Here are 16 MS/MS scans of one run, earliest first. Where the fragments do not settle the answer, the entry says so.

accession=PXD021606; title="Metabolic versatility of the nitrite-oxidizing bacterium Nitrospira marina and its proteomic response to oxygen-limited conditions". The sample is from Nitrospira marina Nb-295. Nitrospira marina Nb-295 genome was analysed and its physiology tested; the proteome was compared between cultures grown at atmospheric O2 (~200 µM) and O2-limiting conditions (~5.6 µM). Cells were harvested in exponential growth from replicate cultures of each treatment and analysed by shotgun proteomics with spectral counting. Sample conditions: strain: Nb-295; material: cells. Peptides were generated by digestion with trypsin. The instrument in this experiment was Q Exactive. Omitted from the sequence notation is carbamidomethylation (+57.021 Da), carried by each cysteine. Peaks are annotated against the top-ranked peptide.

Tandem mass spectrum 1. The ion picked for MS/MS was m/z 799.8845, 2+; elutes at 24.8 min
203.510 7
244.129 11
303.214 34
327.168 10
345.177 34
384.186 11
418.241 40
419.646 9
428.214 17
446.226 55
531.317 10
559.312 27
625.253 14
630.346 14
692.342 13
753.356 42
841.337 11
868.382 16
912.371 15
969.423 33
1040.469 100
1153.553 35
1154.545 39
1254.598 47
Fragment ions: y9 1153.55, y10 +T 1254.60, b2 +DK 244.13, b3 +T 345.18, b4 +T 446.23, b9 1154.55, b3-18 327.17, b4-18 428.21
Putative peptide: DKTTYEIM[+15.9949]RPESI
Confidence in the match: medium
Alternative assignments: none close

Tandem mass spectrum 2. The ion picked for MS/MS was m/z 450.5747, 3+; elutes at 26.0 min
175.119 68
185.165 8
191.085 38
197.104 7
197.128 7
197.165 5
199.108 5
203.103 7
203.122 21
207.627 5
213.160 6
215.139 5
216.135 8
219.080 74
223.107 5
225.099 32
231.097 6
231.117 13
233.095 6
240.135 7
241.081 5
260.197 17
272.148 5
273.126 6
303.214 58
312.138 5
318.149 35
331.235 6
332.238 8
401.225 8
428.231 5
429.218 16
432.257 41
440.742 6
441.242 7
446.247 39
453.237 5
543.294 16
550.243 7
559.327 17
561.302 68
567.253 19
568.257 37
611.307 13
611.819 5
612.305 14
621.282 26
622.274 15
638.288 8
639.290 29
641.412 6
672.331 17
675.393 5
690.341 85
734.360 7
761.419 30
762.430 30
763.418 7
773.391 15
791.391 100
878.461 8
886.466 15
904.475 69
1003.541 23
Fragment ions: none
Putative peptide: no confident match

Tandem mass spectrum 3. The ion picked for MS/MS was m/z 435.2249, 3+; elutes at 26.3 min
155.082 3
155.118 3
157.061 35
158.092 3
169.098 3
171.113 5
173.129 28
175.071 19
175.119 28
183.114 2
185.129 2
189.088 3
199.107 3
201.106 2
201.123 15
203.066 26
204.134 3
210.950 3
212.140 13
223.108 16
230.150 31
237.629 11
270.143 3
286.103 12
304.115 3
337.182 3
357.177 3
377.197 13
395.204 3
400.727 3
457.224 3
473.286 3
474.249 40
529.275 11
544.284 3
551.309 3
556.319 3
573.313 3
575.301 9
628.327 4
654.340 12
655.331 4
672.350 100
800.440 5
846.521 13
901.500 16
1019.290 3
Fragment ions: none
Putative peptide: no confident match

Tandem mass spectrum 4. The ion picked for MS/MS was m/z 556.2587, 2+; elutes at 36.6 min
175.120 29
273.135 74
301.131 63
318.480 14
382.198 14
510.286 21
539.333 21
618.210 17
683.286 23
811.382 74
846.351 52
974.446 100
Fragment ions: y4 510.29, y7 +ADD 811.38, y8 +Y 974.45, b2 +HY 301.13, b6-18 683.29, a2 273.14
Putative peptide: HYADDVLEK with a sodium ion in place of a proton (+21.982 Da) (unlocalised)
Confidence in the match: low
Alternative assignments: none close

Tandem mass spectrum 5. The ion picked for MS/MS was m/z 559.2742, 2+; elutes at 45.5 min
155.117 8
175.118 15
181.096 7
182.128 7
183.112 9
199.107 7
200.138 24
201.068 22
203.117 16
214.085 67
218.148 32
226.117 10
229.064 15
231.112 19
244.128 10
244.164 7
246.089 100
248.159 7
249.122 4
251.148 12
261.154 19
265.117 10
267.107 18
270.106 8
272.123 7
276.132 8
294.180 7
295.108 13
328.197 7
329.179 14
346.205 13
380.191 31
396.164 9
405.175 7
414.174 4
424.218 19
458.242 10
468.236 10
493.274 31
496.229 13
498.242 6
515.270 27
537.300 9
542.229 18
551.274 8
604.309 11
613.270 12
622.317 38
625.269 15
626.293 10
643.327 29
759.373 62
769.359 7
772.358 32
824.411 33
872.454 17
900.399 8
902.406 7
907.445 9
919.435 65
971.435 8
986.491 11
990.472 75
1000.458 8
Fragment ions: none
Putative peptide: none found

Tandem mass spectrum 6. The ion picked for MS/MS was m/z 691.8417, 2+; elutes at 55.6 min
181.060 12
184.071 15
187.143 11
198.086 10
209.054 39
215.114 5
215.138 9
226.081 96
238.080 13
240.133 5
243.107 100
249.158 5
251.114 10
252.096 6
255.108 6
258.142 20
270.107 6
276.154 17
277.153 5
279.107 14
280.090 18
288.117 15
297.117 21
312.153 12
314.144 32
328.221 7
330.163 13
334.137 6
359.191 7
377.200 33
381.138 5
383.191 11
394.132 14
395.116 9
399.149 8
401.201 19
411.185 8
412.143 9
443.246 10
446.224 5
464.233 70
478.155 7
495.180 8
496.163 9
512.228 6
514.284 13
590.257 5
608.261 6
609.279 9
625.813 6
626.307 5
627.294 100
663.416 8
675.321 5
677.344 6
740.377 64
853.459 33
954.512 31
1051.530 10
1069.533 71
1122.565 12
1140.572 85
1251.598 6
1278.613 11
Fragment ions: none
Putative peptide: not identified

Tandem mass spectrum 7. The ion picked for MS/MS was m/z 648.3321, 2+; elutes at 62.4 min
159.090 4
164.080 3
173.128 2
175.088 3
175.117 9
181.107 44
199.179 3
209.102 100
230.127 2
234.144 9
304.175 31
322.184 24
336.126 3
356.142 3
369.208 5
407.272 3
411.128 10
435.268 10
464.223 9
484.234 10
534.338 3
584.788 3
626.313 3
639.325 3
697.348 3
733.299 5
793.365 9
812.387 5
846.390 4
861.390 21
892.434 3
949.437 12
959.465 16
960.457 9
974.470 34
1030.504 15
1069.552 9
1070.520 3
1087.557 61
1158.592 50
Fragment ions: y2 +SK 234.14, y4 +D[+21.9819]L 484.23, y7 +VYD 861.39, y8 +I 974.47, y9 +L 1087.56, y10 +A 1158.59, b2 +HA 209.10, b3 +L 322.18, b4 +I 435.27, b5 +V 534.34, b8 +YDD[+21.9819] 949.44, y9-18 1069.55, y9-17 1070.52, b3-18 304.18, a2 181.11, a4 407.27, prec-18(2+) 639.33
Putative peptide: HALIVYDDLSK, carrying a sodium ion in place of a proton (+21.982 Da) at an undetermined site
Confidence in the match: fairly high
Alternative assignments: none close

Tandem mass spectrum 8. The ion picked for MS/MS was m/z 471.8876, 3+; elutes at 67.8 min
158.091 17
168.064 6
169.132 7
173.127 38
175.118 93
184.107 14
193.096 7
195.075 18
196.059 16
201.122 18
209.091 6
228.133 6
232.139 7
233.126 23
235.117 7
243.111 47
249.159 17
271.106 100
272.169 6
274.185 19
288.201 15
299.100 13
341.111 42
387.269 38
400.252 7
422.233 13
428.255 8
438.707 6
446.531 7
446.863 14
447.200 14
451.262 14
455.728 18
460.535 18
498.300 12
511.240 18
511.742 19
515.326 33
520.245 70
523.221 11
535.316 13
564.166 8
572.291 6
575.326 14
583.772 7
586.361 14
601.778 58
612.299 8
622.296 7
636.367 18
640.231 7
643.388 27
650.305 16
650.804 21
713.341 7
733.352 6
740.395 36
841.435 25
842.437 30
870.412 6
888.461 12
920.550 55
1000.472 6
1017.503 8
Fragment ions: y1 +R 175.12, y2 +V 274.19, y3 +L 387.27, y4 +Q 515.33, y5 +A 586.36, y6 +G 643.39, y8 +NM 888.46, y9(2+) +E[+21.9819] 520.25, y10(2+) +Y 601.78, y11(2+) +P 650.31, b5 640.23, y1-17 158.09, y4-17 498.30, y9-18(2+) 511.24, y9-17(2+) 511.74, b2-17 195.08, a2 184.11, y11(2+)+i 650.80
Putative peptide: NPYENMGAQLVR with a sodium ion in place of a proton (+21.982 Da) (unlocalised)
Confidence in the match: fairly high
Alternative assignments: none close

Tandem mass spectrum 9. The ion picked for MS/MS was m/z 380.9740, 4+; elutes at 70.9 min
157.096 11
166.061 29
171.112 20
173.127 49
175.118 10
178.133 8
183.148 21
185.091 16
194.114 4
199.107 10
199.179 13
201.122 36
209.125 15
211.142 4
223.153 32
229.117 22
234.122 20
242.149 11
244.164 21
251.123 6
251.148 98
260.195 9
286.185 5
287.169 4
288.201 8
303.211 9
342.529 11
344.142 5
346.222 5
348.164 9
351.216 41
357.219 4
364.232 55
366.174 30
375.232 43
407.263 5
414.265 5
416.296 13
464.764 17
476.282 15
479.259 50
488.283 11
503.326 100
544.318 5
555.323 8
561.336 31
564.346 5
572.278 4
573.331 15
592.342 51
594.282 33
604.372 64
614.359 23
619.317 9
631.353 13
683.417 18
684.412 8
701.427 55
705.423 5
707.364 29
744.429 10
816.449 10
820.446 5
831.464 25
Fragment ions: none
Putative peptide: unassigned

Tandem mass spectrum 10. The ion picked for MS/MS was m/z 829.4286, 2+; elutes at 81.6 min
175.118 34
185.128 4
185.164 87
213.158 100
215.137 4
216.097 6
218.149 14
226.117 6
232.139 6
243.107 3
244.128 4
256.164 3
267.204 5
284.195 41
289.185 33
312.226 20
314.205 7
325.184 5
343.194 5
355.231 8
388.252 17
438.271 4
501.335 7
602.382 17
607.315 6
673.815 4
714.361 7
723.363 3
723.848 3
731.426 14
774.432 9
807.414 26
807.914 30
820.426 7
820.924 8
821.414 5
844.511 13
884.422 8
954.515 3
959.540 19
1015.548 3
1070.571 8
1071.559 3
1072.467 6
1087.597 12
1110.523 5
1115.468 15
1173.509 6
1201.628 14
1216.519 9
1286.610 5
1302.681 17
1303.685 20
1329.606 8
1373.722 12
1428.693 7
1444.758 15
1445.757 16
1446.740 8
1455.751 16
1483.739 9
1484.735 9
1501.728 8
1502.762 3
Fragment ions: y1 +R 175.12, y5 607.32, y7 +YN 884.42, y11(2+) 673.82, b2 +IV 213.16, b3 +V 312.23, b7 774.43, b13 1483.74, y9-17 1115.47, y10-17 1216.52, y11-17 1329.61, a2 185.16, prec-18(2+) 820.43, int(IT) 215.14, int(VIT) 314.21, prec-18(2+)+i 820.92, b13+i 1484.74
Putative peptide: IVVITPEYNPTAYR + a sodium ion in place of a proton (+21.982 Da) (site open)
Confidence in the match: very low
Alternative assignments: none close

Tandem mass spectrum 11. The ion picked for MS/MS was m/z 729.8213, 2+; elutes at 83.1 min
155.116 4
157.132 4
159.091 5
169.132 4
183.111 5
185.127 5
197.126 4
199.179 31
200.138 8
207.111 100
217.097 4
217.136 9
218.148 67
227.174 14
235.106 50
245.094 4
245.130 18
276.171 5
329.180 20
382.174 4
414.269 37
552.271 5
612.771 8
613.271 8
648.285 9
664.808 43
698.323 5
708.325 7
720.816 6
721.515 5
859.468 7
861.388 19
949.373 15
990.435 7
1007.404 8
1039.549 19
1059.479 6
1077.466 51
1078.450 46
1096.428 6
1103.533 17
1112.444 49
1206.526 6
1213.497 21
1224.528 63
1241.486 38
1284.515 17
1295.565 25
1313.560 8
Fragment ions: y2 +AK 218.15, y6 698.32, y7 +Y 861.39, y8 +E 990.44, y9 +S 1077.47, y10 +F 1224.53, y10(2+) 612.77, y11 +A 1295.57, y11(2+) 648.29, b2 +YA 235.11, b3 +F 382.17, b9 1112.44, b10 +E 1241.49, y2-18 200.14, y3-18 329.18, y10-18 1206.53, b2-18 217.10, a2 207.11, a10 1213.50, prec-18(2+) 720.82, y10(2+)+i 613.27
Putative peptide: YAFSEYISEEAK and a sodium ion in place of a proton (+21.982 Da), position not fixed by the fragments
Confidence in the match: fairly high
Alternative assignments: none close

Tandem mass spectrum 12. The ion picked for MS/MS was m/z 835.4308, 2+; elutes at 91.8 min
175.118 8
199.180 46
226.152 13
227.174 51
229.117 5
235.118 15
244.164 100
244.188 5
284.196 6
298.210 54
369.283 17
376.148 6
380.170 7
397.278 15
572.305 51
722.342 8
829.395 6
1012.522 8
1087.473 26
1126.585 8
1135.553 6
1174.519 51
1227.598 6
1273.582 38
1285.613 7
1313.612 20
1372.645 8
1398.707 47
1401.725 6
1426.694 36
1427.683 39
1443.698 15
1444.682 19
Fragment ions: y2 +PK 244.16, y9 1087.47, y10 +S 1174.52, y11 +V 1273.58, y12 +V 1372.65, y13 +A 1443.70, y13(2+) 722.34, b2 +LI 227.17, b3 +A 298.21, b4 +V 397.28, b12 1313.61, b13 +L 1426.69, y2-18 226.15, a2 199.18, a4 369.28, a12 1285.61, a13 1398.71, int(IAV) 284.20
Putative peptide: LIAVVSGFCQESLPK with a sodium ion in place of a proton (+21.982 Da) (unlocalised)
Confidence in the match: fairly high
Alternative assignments: none close

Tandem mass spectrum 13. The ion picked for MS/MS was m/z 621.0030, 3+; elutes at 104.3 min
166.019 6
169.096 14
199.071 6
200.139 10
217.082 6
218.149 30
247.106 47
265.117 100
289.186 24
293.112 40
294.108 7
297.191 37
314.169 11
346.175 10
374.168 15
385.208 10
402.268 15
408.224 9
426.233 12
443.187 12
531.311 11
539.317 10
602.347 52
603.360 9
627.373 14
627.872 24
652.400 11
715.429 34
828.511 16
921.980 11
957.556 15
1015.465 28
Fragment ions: y2 +AK 218.15, y3 +A 289.19, y4 +L 402.27, y5 +E 531.31, y6 +A 602.35, y7 +L 715.43, y8 +L 828.51, y9 +Q[+0.9840] 957.56, y12(2+) +PAK 627.37, b2 +EY 293.11, y2-18 200.14, b3-18 374.17, b9-18 1015.47, a2 265.12, int(PA) 169.10, int(SE-18) 199.07, int(SE) 217.08, int(PAK) 297.19, int(LAE) 314.17, int(AELA) 385.21, int(EPAK) 426.23, int(PAKQ[+0.9840]L) 539.32, int(PAKQ[+0.9840]LL) 652.40
Putative peptide: EYVSEPAKQ[+0.9840]LLAELAAK
Confidence in the match: fairly high
Alternative assignments: none close
Calculated mass: 1859.9880 Da
Explained intensity: 79%
Order taken from the database: E1-Y2, V3-E5, P6-K8, A16-K17

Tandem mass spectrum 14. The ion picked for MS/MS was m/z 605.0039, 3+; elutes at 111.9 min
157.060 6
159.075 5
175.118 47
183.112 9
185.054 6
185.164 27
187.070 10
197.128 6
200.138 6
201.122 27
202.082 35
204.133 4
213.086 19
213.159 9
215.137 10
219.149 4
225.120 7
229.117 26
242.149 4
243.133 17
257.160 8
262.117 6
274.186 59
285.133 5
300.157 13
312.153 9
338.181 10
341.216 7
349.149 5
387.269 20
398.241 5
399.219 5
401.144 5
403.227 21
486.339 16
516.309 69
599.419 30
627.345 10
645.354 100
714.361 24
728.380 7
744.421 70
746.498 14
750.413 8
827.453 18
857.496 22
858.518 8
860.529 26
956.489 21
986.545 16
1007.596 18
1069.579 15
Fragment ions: none
Putative peptide: not identified

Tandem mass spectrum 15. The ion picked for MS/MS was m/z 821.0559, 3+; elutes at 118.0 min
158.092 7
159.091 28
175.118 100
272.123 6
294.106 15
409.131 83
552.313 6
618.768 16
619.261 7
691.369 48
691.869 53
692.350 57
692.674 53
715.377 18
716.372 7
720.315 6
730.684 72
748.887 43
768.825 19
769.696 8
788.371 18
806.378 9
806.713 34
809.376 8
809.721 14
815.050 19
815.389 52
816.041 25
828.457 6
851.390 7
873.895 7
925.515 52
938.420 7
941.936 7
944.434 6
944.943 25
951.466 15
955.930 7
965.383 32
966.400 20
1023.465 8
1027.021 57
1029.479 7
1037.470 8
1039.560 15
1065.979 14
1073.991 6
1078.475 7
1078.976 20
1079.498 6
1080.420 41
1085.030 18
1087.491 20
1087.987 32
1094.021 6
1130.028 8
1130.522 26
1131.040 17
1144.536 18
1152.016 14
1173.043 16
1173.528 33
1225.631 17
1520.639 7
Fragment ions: y1 +R 175.12, y4 +YTI 552.31, y5 +Y 715.38, y6 +L 828.46, y7 +P 925.52, y8 +N 1039.56, y9 +W 1225.63, y10(2+) +R 691.37, y11(2+) +D 748.89, y16(2+) 1027.02, b3 +VGD[+21.9819] 294.11, b4 +D 409.13, b9 965.38, b10 +D 1080.42, b11(2+) +R 618.77, b13(2+) +WN 768.83, b15(2+) +PL 873.90, b18(2+) +YYT 1087.49, y1-17 158.09, y18-17(2+) 1144.54, y19-17(2+) 1173.04, b18-18(2+) 1078.48, b18-17(2+) 1078.98, prec-18(3+) 815.05, prec-17(3+) 815.39, imm W 159.09, y10(2+)+i 691.87, b18(2+)+i 1087.99
Putative peptide: VGDDGLWAEDRWNPLYYTIR, carrying a sodium ion in place of a proton (+21.982 Da) at an undetermined site
Confidence in the match: fairly high
Alternative assignments: none close

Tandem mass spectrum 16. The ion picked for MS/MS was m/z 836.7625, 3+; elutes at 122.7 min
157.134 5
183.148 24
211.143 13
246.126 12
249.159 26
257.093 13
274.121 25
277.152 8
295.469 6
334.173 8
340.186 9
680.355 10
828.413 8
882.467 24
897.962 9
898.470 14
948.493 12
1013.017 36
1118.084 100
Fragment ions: y8 882.47, y17(2+) 897.96, y18(2+) +T 948.49, y19(2+) +E 1013.02, y21(2+) +PI 1118.08, b2 +IC 274.12, a2 246.13, int(PI-28) 183.15, int(PI) 211.14, int(PIE) 340.19, y17(2+)+i 898.47
Putative peptide: ICPIETPEGPNIGLITSLATYAR with a sodium ion in place of a proton (+21.982 Da) (unlocalised)
Confidence in the match: low
Alternative assignments: none close